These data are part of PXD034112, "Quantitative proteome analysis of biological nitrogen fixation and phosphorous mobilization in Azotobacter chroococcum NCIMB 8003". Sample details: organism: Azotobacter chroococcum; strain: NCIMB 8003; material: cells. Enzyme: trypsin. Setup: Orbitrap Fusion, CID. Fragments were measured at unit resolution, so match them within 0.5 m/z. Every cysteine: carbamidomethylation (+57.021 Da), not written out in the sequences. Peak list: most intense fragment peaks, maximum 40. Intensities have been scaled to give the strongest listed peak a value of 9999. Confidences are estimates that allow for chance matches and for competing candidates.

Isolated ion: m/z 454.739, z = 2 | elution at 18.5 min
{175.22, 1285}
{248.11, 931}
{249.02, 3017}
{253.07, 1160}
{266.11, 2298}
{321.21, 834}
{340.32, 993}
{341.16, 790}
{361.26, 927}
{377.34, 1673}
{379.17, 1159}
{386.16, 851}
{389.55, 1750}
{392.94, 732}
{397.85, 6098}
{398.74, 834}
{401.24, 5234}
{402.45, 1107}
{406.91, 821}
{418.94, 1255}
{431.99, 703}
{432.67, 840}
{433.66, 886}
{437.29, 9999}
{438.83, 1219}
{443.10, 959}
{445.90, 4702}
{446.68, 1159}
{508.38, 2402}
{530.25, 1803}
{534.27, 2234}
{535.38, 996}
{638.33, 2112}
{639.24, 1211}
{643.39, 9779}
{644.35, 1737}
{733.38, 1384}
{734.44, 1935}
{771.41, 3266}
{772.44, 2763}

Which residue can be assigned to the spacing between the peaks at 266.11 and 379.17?
Subtraction gives 113.06, which matches the residue mass of leucine or isoleucine (L/I) (113.08).

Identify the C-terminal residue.
That is arginine (R).

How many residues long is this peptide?
Number of residues: 7.

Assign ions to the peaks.
175.22 y1 | 248.11 b2-H2O | 266.11 b2 | 361.26 b3-H2O | 379.17 b3 | 401.24 y3 | 445.90 parent-H2O 2+ | 508.38 b4 | 530.25 y4 | 643.39 y5 | 644.35 y5 13C | 734.44 b6 | 771.41 y6

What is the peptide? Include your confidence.
HQLEPER
Estimated probability: 0.99

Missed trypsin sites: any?
Zero missed sites.

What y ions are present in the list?
y1, y3, y4, y5 and y6.